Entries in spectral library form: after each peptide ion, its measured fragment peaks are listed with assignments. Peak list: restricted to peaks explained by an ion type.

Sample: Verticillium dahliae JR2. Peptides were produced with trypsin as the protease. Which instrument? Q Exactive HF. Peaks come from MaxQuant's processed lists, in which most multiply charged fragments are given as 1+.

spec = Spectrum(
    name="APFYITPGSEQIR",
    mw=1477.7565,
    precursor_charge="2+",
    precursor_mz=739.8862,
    msms=[(120.081, 21, "imm F"), (136.076, 7, "imm Y"), (141.102, 20, "a2"), (169.097, 30, "b2"), (175.119, 7, "y1"), (215.140, 3, "internal IT"), (217.133, 15, "internal PF-CO"), (245.128, 20, "internal PF"), (283.145, 9, "internal FY-CO"), (298.156, 4, "b3-H2O"), (311.140, 7, "internal FY"), (316.165, 34, "b3"), (378.200, 2, "internal YIT"), (408.191, 30, "internal PFY"), (416.262, 3, "y3"), (451.235, 19, "a4"), (479.230, 25, "b4"), (521.275, 7, "internal PFYI"), (564.318, 11, "a5"), (592.307, 7, "b5"), (689.357, 7, "y6"), (786.411, 100, "y7"), (887.458, 80, "y8"), (1000.542, 60, "y9"), (1163.603, 37, "y10"), (1310.676, 29, "y11")]
)
Match probability: 99%